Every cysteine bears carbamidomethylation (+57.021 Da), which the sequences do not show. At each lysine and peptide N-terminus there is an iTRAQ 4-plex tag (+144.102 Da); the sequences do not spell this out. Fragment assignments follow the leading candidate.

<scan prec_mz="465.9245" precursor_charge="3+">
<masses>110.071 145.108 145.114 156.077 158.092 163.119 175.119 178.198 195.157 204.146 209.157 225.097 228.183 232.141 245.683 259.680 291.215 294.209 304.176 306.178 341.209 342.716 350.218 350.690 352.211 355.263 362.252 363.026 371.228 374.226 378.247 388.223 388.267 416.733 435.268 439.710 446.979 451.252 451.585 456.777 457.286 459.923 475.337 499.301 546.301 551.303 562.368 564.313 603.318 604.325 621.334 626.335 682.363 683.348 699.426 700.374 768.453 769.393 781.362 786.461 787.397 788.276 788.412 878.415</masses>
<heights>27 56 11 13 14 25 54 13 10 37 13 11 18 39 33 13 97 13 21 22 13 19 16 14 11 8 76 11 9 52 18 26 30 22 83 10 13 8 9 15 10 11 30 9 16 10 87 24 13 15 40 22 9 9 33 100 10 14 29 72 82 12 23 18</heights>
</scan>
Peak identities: 291.215 (y1), 378.247 (y2), 435.268 (y3), 564.313 (y4), 621.334 (y5), 781.362 (y6), 878.415 (y7), 439.710 (y7++), 209.157 (b1++), 259.680 (b2++), 388.223 (b4++), 416.733 (b5++), 546.301 (y4-H2O), 603.318 (y5-H2O), 459.923 (precursor-H2O+++), 145.108 (whole tag)
Matches:
  KTPCGEGSK (confident)
Precursor error: -2.6 ppm | Matched intensity: 29% | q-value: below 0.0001 | Precursor neutral mass: 1394.752 Da

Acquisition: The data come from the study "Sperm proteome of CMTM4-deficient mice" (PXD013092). Organism(s): Mus musculus. The sample: material: sperm; itraq mix: Cmtm4 knockout and wild type. Protease used: trypsin. For these measurements the instrument was Q Exactive.